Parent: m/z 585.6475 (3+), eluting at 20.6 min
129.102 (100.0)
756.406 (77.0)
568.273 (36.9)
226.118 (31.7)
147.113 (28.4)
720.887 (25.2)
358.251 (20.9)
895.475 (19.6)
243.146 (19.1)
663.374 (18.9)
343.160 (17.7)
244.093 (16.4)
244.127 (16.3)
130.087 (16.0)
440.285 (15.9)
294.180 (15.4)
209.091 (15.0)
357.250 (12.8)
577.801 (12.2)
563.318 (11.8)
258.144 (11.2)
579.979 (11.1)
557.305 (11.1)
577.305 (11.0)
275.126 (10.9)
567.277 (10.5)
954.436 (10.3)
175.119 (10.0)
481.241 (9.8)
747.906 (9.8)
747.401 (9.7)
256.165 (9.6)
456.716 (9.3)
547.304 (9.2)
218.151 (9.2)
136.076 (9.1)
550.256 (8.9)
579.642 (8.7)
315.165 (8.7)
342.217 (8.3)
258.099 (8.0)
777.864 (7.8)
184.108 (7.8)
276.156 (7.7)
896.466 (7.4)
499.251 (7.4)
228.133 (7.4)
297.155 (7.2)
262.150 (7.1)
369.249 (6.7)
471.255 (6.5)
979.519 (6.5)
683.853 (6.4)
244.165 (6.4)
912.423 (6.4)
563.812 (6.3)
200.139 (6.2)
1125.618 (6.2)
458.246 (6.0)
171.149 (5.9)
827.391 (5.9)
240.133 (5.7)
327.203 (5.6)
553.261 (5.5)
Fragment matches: {"y1 +K": 147.113, "y2 +E": 276.156, "y9": 1125.618, "y9++": 563.318, "y11++ +SL": 663.374, "y12++ +D": 720.887, "y13++ +A": 756.406, "y14+++ +K": 547.304, "b2 +DK": 244.127, "b3 +A": 315.165, "b12++": 683.853, "y1-H2O": 129.102, "y1-NH3": 130.087, "y2-H2O": 258.144, "y13-H2O++": 747.401, "y13-NH3++": 747.906, "b2-H2O": 226.118, "b3-H2O": 297.155, "precursor-H2O+++": 579.642, "precursor-NH3+++": 579.979}
Ranked matches:
  DKADSLPERPEKIEK | confident, 99%
Modifications: none
Formula: C75H127N21O27
Calculated monoisotopic mass: 1753.9210 Da
Share of listed intensity explained: 48%

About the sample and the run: The sample comes from Nasonia vitripennis. Digestion: trypsin. Analysis was carried out on Q Exactive HF.